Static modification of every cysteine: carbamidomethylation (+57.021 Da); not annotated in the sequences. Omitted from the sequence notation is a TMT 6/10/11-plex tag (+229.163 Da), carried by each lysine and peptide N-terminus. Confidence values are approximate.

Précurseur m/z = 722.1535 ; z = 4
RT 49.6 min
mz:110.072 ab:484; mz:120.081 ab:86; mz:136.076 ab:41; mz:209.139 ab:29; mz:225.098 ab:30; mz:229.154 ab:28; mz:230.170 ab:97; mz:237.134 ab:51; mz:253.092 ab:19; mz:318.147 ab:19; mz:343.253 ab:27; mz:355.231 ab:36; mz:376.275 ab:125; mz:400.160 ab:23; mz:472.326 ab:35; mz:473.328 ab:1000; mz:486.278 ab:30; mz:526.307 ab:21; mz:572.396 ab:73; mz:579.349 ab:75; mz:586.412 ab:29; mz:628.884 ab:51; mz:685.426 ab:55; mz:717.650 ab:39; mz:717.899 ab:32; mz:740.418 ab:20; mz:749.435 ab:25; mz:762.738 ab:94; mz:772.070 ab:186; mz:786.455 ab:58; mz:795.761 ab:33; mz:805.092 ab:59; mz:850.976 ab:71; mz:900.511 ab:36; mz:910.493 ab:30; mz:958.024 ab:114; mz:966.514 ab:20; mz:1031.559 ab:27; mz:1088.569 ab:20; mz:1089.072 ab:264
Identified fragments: y1 = 376.28; y2 = 473.33; y3 = 572.40; y4++ = 355.23; y6++ = 486.28; b6++ = 579.35; b7++ = 628.88; b8++ = 685.43; b10++ = 786.46; b11++ = 850.98; b12++ = 900.51; b13++ = 958.02; b14++ = 1031.56; b15++ = 1089.07; b16+++ = 772.07; b17+++ = 805.09; parent-H2O++++ = 717.65; parent-NH3++++ = 717.90; HV-CO internal = 209.14; DH-CO internal = 225.10; HV internal = 237.13; DH internal = 253.09; FDH internal = 400.16; H immonium = 110.07; F immonium = 120.08; tag ion = 230.17
ID: VENLKDVLSDEVDFDHVPK [high, 99%]
Modified residues: only the fixed ones
Error: +2.0 ppm
Explained intensity: 88%
Source protein: HlyD family efflux transporter periplasmic adaptor subunit (DQK91_13225, A0A6P1ZES9)
Protein positions: 231-249
Organism: Oceanidesulfovibrio marinus
Residues the ladder does not order: V1-D6, S9-D10

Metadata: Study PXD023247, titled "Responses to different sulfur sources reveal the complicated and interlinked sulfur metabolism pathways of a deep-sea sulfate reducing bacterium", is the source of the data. Sample: Oceanidesulfovibrio marinus. Conditions of this sample: run type: fraction series; strain: CS1; material: cells. Enzyme used for proteolysis: trypsin. Peptides were fragmented with HCD and the spectra were recorded on Q Exactive Plus.